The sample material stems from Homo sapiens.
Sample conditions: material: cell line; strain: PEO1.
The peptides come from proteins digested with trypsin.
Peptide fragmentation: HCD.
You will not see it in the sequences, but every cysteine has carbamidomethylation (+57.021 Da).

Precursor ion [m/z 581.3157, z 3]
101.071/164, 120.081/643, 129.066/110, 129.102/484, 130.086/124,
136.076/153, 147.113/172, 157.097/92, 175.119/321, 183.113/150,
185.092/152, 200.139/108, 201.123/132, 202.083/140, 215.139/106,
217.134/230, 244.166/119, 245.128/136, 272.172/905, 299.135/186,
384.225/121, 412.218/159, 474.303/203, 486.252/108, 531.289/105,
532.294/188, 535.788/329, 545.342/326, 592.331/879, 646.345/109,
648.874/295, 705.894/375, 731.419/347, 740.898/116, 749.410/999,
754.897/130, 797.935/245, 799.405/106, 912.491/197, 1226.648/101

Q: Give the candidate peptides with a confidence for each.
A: FPSNIIVTNGAAREPR 99%

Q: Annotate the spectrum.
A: 101.071 is internal GA-CO, 120.081 is imm(F), 129.066 is internal GA, 157.097 is internal PS-CO, 175.119 is y(1), 183.113 is internal VT-H2O, 185.092 is internal PS, 201.123 is internal VT, 202.083 is internal SN, 217.134 is a(2), 245.128 is b(2), 272.172 is y(2), 299.135 is internal PSN, 412.218 is internal PSNI, 486.252 is y(9)^2+, 532.294 is y(15)^3+, 535.788 is y(10)^2+, 592.331 is y(11)^2+, 648.874 is y(12)^2+, 705.894 is y(13)^2+, 740.898 is y(14)-NH3^2+, 749.410 is y(14)^2+, 797.935 is y(15)^2+